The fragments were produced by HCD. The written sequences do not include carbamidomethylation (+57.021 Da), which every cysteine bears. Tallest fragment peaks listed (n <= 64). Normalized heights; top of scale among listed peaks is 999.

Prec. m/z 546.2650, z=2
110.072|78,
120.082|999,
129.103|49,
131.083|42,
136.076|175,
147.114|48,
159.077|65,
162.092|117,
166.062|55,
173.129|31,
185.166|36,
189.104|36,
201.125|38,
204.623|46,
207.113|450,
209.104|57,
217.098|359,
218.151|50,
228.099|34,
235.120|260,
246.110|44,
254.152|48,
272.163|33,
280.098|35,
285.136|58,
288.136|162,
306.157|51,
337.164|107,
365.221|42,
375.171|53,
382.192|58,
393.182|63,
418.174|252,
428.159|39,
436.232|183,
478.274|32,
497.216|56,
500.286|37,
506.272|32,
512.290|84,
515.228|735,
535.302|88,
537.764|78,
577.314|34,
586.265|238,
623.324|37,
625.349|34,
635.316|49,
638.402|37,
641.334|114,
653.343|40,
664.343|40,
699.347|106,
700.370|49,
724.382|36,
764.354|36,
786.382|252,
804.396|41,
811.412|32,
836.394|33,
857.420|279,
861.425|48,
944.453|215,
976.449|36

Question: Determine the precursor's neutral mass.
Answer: 1090.515 Da = 2 × (m/z − 1.00728).

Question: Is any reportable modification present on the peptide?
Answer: Yes. Present: deamidation on N10.

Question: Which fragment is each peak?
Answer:
* 418.17 = y3 +HFN[Deamidated]
* 515.23 = y4 +P
* 586.27 = y5 +A
* 699.35 = y6 +L
* 786.38 = y7 +S
* 857.42 = y8 +A
* 944.45 = y9 +S
* 393.18 = b4
* 811.41 = b8
* 497.22 = y4-H2O
* 217.10 = b2-H2O
* 288.14 = b3-H2O
* 375.17 = b4-H2O
* 207.11 = a2
* 131.08 = internal SA-CO
* 159.08 = internal SA
* 173.13 = internal SL-CO
* 201.13 = internal SL
* 228.10 = internal SAS-H2O
* 235.12 = internal PH
* 246.11 = internal SAS
* 254.15 = internal ASL-H2O
* 272.16 = internal ASL
* 285.14 = internal HF
* 306.16 = internal APH
* 382.19 = internal PHF
* 110.07 = immonium H
* 120.08 = immonium F

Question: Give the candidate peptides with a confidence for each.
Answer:
* FSASLAPHFN[Deamidated] - 99%

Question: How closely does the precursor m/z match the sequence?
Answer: Expected m/z 546.2615; deviation +6.5 ppm.

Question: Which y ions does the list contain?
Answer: y3, y4, y5, y6, y7, y8 and y9.

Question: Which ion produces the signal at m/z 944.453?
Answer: What appears at m/z 944.453 is y9, namely the last 9 residues (SASLAPHFN), charge 1+.